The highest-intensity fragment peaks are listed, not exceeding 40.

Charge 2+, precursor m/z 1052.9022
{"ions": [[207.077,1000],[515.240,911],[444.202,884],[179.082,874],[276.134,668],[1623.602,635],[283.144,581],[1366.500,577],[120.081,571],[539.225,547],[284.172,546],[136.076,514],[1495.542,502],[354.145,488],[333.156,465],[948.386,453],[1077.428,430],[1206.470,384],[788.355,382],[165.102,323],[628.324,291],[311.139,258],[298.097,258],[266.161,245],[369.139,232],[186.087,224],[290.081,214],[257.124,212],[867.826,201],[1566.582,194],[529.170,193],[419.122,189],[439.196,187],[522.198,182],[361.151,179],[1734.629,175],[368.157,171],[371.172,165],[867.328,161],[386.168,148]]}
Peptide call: (carb)-YFQGAEC(cam)EEC(cam)C(cam)LAC(cam)HK, probability 99%
Molecular formula: C85H125N25O30S4 | Monoisotopic mass: 2103.7907 Da | Error: -0.4 ppm | Share of listed intensity explained: 86% | Protein's organism: Homo sapiens | Neutral mass: 2103.790 Da | Residues whose order the peaks leave open: H15-K16
Assignments:
| m/z | ion |
|---|---|
| 120.081 | F immonium |
| 136.076 | Y immonium |
| 179.082 | a1 |
| 186.087 | QG internal |
| 207.077 | b1 |
| 257.124 | QGA internal |
| 266.161 | y2-18 |
| 276.134 | FQ internal |
| 284.172 | y2 |
| 290.081 | EC(cam) internal |
| 298.097 | C(cam)H internal |
| 333.156 | FQG internal |
| 354.145 | b2 |
| 386.168 | QGAE internal |
| 419.122 | EC(cam)E internal |
| 444.202 | y3 |
| 515.240 | y4 |
| 522.198 | b4-17 |
| 539.225 | b4 |
| 628.324 | y5 |
| 788.355 | y6 |
| 867.328 | y14-18^2+ |
| 867.826 | y14-17^2+ |
| 948.386 | y7 |
| 1077.428 | y8 |
| 1206.470 | y9 |
| 1366.500 | y10 |
| 1495.542 | y11 |
| 1566.582 | y12 |
| 1623.602 | y13 |
| 1734.629 | y14-17 |

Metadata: Organism: Homo sapiens. Spectra were acquired by HCD fragmentation.